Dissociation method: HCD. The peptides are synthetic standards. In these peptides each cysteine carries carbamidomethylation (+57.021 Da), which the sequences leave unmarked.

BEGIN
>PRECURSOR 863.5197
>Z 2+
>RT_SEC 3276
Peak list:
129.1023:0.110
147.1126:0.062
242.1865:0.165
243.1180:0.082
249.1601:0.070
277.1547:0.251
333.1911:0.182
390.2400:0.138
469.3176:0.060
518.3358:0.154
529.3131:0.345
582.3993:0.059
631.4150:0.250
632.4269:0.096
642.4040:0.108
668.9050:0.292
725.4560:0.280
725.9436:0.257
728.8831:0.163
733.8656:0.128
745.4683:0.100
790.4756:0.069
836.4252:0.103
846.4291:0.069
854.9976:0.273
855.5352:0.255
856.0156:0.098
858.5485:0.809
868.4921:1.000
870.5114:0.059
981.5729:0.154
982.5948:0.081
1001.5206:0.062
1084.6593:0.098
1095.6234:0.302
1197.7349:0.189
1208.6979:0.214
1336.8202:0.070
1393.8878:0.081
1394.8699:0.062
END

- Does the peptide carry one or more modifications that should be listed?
  None to report.

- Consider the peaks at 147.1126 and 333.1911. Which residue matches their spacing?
  Gap: 186.0785 | Match: tryptophan (W) | Residue mass: 186.0793

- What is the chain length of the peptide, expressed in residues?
  The peptide has 14 residues.

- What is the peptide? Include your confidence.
  YIIKLNIPELPVWK (confidence 99%)

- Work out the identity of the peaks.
  y1-H2O 129.1023 | y1 147.1126 | internal IK 242.1865 | a2 249.1601 | b2 277.1547 | y2 333.1911 | b3 390.2400 | internal IKLN 469.3176 | b4 518.3358 | y4 529.3131 | b5 631.4150 | y5 642.4040 | y11++ 668.9050 | y12++ 725.4560 | b6 745.4683 | b13++ 790.4756 | p-NH3++ 854.9976 | b7 858.5485 | y7 868.4921 | y8 981.5729 | b9 1084.6593 | y9 1095.6234 | b10 1197.7349 | y10 1208.6979 | y11 1336.8202

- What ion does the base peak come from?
  Assignment for m/z 868.4921: y7, i.e. the last 7 residues (PELPVWK), charge 1+.

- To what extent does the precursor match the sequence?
  The mass error is +1.1 ppm, as the calculated m/z is 863.5187.

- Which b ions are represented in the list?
  b2, b3, b4, b5, b6, b7, b9, b10 and b13.

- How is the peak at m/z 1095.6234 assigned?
  Identity of m/z 1095.6234: y9 - the last 9 residues (NIPELPVWK), charge 1+.